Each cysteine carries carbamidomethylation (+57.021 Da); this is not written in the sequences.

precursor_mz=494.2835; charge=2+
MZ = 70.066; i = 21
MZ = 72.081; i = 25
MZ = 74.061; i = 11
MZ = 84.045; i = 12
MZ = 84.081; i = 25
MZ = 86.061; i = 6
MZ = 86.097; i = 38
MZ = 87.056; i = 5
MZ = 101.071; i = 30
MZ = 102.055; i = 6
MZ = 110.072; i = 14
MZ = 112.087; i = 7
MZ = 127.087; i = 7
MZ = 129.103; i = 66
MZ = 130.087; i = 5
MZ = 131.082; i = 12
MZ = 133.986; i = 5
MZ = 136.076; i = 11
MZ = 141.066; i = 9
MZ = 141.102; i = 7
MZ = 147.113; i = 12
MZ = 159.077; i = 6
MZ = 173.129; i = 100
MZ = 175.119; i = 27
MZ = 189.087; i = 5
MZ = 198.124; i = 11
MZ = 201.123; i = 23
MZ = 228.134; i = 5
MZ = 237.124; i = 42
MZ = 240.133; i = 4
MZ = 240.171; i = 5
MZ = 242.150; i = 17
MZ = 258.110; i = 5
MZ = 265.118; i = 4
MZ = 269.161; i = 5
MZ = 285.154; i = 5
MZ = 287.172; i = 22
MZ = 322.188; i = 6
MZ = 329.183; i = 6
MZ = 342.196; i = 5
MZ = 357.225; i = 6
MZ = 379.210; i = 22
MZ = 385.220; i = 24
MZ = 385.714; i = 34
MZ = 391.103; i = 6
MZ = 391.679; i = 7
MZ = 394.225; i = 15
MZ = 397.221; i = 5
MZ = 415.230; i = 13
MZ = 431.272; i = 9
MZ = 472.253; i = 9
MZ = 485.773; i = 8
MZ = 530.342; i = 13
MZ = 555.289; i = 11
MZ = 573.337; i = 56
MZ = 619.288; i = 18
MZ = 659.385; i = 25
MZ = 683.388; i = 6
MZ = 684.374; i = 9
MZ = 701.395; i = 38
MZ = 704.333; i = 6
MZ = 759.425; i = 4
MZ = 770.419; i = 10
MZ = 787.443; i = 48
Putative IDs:
* SIQEVQKR, probability 99%
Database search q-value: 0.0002; Protein: Exosome RNA helicase MTR4 (MTREX, P42285); Order taken from the database: S1-I2, Q6-K7
Ion assignments: 72.081 (imm(V)) | 84.045 (imm(E-H2O)) | 84.081 (imm(K-NH3)) | 86.097 (imm(L/I)) | 101.071 (imm(Q)) | 102.055 (imm(E)) | 112.087 (imm(R-NH3)) | 173.129 (a2) | 175.119 (y1) | 201.123 (b2) | 329.183 (b3) | 385.220 (y6-H2O++) | 385.714 (y6-NH3++) | 394.225 (y6++) | 431.272 (y3) | 485.773 (precursor-NH3++) | 530.342 (y4) | 659.385 (y5) | 770.419 (y6-NH3) | 787.443 (y6)

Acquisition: Source species: Homo sapiens. Experimental condition: treatment: bait: biotinylated LINC00955 RNA probe. The digesting enzyme was trypsin. The mass spectrometer used was Q Exactive HF, with HCD as the fragmentation method.